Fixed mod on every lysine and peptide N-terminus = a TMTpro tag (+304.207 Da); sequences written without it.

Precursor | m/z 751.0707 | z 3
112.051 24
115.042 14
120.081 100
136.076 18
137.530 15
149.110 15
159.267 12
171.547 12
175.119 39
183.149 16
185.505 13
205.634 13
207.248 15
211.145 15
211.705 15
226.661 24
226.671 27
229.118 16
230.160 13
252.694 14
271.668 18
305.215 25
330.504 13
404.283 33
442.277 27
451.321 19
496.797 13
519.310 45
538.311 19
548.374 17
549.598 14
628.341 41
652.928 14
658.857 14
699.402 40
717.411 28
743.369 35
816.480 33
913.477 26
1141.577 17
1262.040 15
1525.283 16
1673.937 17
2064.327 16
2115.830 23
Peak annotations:
- immonium F, 120.081
- y1+, 175.119
- int(PL-CO), 183.149
- int(PL), 211.145
- int(DI), 229.118
- tag ion, 305.215
- b1+, 404.283
- y4+, 442.277
- b2+, 519.310
- y6+, 628.341
- b4-H2O+, 699.402
- b4+, 717.411
- y7+, 743.369
- b5+, 816.480
- y9+, 913.477
- y11+, 1141.577
Match: VN(+0.98)PTVFFDIAVDGEPLGR (confidence 99%)
Calculated mass: 2250.1857 Da
Matched intensity: 53%
Source protein: Peptidyl-prolyl cis-trans isomerase A (PPIA, P62937)
Position in protein: 2-19
Species: Homo sapiens
Measured neutral mass: 2250.190 Da
Order taken from the database: P3-T4, D8-I9, A10-V11, G13-E14, P15-G17

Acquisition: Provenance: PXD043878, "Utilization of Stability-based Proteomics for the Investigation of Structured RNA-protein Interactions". Species sampled: Homo sapiens. Experimental condition: strain: LNCaP; material: nuclear lysate. The enzyme used for digestion was trypsin. Acquisition: HCD on Orbitrap Exploris 480.